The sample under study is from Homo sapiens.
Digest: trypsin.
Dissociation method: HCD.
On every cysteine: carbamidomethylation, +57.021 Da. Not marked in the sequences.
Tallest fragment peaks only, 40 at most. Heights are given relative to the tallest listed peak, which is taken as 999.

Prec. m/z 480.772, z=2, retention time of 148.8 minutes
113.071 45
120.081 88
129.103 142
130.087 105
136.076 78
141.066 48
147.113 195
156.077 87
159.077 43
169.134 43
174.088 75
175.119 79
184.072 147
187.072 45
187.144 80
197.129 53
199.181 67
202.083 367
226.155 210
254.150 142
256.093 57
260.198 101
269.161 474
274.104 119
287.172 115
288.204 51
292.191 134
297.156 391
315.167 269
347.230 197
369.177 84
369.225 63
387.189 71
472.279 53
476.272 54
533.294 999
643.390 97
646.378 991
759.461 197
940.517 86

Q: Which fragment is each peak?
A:
mz,ion
147.113,y1+ +K
260.198,y2+ +L
347.230,y3+ +S
476.272,y4+ +E
533.294,y5+ +G
646.378,y6+ +L
759.461,y7+ +L
202.083,b2+ +[+43.0058]-GT
315.167,b3+ +L
129.103,y1-H2O+
130.087,y1-NH3+
184.072,b2-H2O+
297.156,b3-H2O+
174.088,a2+
287.172,a3+
159.077,GE-CO internal
187.072,GE internal
256.093,GES-H2O internal
274.104,GES internal
387.189,LGES internal

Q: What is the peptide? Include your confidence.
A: [+43.0058]-GTLLGESLK [0.99]